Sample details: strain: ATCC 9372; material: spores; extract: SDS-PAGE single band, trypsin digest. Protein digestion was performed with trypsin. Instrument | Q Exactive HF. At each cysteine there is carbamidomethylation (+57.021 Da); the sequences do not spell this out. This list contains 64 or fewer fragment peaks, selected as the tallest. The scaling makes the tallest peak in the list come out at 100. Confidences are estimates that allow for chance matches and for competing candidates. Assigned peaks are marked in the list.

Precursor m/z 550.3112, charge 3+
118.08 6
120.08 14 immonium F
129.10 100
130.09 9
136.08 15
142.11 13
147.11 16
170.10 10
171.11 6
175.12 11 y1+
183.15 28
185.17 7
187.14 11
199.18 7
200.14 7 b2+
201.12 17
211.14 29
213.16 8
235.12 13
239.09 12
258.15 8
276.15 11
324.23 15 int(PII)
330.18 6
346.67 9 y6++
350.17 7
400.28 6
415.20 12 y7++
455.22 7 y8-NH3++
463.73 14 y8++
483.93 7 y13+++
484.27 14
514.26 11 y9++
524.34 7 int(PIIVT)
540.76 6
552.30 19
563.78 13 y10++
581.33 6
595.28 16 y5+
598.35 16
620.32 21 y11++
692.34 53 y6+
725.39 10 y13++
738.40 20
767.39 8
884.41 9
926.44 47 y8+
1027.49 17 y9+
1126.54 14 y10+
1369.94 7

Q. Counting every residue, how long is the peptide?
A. 15 amino acid residues.

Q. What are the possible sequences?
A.
#1 KAPIIVTPHPGEFSR | 99%